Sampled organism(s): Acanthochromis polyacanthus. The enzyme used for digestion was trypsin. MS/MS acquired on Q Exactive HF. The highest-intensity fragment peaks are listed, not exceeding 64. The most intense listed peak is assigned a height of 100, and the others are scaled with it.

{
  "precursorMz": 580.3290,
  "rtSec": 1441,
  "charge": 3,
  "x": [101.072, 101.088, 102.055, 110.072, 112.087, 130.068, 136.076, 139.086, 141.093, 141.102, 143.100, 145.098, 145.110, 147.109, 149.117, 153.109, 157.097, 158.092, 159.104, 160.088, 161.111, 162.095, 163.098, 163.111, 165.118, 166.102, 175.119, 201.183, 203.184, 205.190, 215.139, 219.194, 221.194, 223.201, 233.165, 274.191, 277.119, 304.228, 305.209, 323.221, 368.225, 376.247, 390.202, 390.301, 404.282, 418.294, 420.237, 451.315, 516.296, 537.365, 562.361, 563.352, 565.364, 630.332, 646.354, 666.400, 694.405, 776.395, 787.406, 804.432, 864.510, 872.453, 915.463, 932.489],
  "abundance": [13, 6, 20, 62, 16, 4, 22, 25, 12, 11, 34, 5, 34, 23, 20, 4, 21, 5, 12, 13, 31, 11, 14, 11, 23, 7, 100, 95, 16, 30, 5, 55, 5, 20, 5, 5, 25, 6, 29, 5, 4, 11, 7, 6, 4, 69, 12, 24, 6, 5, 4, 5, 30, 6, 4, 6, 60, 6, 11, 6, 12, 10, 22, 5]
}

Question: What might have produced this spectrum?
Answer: [iTRAQ8plex]-LFEIGAGTSEVRR - 99%

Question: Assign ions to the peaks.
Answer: {"y1": 175.119, "b1": 418.294, "b3": 694.405, "b2": 565.364, "y9-17": 915.463, "Imm-E": 102.055, "Imm-R-17": 112.087, "b5": 864.510, "y7-17": 787.406, "internal FEI": 390.202, "a1": 390.301, "y7": 804.432, "a2": 537.365, "y9": 932.489, "y1-17": 158.092, "y5": 646.354}